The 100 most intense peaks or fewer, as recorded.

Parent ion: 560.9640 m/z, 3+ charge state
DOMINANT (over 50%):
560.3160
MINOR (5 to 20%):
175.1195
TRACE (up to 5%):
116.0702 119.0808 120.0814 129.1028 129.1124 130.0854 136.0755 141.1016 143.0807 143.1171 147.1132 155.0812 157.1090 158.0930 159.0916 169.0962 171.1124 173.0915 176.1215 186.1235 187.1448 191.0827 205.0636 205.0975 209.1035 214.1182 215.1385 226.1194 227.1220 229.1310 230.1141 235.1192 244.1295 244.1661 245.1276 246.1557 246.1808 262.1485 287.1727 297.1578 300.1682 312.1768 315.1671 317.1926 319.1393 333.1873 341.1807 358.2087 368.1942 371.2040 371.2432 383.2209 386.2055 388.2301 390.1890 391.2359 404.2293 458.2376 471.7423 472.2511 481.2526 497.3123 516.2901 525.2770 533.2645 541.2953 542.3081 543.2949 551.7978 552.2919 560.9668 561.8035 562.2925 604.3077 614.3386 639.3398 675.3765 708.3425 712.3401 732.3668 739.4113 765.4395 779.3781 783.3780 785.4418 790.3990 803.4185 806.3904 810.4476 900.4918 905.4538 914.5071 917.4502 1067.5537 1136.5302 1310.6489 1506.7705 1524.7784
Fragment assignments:
- 175.1195: y1 +R
- 458.2376: y4 +PAD
- 614.3386: y5 +R
- 471.7423: y9²⁺
- 1310.6489: y13
- 215.1385: b2 +LT
- 371.2432: b3 +R
- 186.1235: b3²⁺
- 739.4113: b7
- 810.4476: b8 +A
- 1067.5537: b11 +AAD
- 1506.7705: b15
- 157.1090: y1-H2O
- 158.0930: y1-NH3
- 712.3401: y6-NH3
- 783.3780: y7-NH3
- 525.2770: b11-H2O²⁺
- 187.1448: a2
- 560.9668: prec³⁺
- 214.1182: internal-AAA
- 129.1124: R immonium
- 176.1215: y1+i
Top hit: LTRPAAEAAADRPADR
Confidence: very high, 99%
PTMs: none | Elemental formula: C69H117N25O24 | Precursor mass error: -0.1 ppm | Explained intensity: 12% | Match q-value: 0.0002 | Taxon: Streptomyces rimosus | Residues the ladder does not order: L1-T2, P4-E7, A9-D11, P13-D15

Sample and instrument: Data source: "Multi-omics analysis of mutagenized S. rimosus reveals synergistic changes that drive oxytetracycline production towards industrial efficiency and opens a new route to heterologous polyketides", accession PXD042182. Biological source: Streptomyces rimosus subsp. rimosus. Experimental condition: material: cells. Digestion protease: trypsin. Mass spectrometer used: Q Exactive HF. Note that fragments of known charge are reported as if singly charged.